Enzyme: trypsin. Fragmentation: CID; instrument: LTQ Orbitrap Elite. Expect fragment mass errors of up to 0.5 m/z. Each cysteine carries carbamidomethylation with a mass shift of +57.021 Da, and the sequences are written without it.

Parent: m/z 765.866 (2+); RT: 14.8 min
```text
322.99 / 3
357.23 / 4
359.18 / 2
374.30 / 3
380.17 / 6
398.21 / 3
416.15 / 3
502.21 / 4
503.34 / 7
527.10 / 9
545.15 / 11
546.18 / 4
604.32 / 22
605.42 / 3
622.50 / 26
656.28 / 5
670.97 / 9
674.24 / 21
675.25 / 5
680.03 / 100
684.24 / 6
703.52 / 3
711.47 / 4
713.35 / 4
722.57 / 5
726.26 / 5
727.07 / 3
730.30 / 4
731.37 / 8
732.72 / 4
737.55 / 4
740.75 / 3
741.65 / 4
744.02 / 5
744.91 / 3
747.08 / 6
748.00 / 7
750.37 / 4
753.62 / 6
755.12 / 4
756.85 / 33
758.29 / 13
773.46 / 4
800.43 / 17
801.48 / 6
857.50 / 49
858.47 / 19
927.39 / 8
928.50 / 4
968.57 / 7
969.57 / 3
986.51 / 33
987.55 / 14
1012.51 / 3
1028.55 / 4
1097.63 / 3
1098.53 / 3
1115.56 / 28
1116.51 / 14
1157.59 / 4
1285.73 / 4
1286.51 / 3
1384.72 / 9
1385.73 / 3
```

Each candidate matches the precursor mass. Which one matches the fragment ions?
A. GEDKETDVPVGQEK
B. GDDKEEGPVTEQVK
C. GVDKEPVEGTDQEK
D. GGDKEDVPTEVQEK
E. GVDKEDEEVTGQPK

B, sequence GDDKEEGPVTEQVK. Ion types: b and y; matched: 3 for A, 20 for B, 4 for C, 5 for D and 6 for E.

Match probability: 99%
Annotation:
y3-NH3 357.23
y3 374.30
b4-H2O 398.21
b4 416.15
y4 503.34
b5-H2O 527.10
b5 545.15
b5 M+1 546.18
y5 604.32
y5 M+1 605.42
y11++ 622.50
b6-H2O 656.28
y12-H2O++ 670.97
b6 674.24
b6 M+1 675.25
y12++ 680.03
y6 703.52
b7-H2O 713.35
b7 731.37
y13++ 737.55
parent-H2O++ 756.85
y7 800.43
y7 M+1 801.48
y8 857.50
y8 M+1 858.47
b9 927.39
b9 M+1 928.50
y9-H2O 968.57
y9 986.51
y9 M+1 987.55
b10 1028.55
y10-H2O 1097.63
y10 1115.56
y10 M+1 1116.51
b11 1157.59
b13 1384.72
b13 M+1 1385.73